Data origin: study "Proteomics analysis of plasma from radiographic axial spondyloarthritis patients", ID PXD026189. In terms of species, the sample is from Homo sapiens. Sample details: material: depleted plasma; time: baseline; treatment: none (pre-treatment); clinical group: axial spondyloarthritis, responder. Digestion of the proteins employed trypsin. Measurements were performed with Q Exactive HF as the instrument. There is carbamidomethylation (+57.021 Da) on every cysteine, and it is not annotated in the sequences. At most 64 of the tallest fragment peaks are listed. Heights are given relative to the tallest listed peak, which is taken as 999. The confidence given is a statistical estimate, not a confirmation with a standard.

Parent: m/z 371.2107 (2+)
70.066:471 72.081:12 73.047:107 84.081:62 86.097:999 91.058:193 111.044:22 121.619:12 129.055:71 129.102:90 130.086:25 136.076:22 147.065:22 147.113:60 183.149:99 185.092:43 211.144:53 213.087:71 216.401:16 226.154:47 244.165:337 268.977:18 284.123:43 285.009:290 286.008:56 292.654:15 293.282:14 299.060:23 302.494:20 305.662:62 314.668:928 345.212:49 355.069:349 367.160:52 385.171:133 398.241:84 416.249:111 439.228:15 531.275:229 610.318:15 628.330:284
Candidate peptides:
- IPEASPK: fairly confident, 90%
Modifications: none; Share of listed intensity explained: 70%; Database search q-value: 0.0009; From protein: Ninein (NIN, Q8N4C6); Taxon: Homo sapiens; Neutral mass: 740.407 Da; Order taken from the database: E3-S5
Peak assignments:
ion	m/z
y1	147.113
y2	244.165
y5	531.275
y6	628.330
y6^2	314.668
b2	211.144
y1-H2O	129.102
y1-NH3	130.086
y2-H2O	226.154
y6-H2O	610.318
y6-H2O^2	305.662
a2	183.149
internal SP	185.092
internal PEAS	385.171
Imm-P	70.066
Imm-K-NH3	84.081
Imm-L/I	86.097